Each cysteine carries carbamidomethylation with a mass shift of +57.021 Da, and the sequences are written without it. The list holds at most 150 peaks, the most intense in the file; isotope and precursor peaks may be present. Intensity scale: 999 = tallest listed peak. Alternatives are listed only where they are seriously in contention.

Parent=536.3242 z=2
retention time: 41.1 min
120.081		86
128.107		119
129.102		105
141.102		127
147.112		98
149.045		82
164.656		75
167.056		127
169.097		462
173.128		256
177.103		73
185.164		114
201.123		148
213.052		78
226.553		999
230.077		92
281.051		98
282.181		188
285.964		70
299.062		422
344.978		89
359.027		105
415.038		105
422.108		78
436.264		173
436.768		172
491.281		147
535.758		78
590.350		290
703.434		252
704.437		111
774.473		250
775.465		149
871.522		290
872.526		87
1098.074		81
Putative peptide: VTPAIVGSVTK
Reliability: 0.99
Modifications: none; Chemical formula: C48H86N12O15; Calculated mass: 1070.6336 Da; Error: +0.3 ppm; Observed mass: 1070.634 Da
Labelled peaks:
mz,ion
147.112,y1
491.281,y5
590.350,y6
703.434,y7
774.473,y8
871.522,y9
436.264,y9^2
201.123,b2
129.102,y1-18
173.128,a2
282.181,internal PAI
436.768,y9^2 isotope
704.437,y7 isotope
872.526,y9 isotope

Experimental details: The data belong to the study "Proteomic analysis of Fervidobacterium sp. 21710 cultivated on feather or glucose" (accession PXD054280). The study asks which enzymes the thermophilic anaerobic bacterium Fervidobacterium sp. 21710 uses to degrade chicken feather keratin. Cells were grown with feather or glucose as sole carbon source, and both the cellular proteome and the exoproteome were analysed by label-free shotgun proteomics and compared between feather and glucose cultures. The sample: organism: Fervidobacterium sp; strain: DSM 21710; genome: CP126500. Protease used: trypsin. Instrument for these spectra: Orbitrap Exploris 480.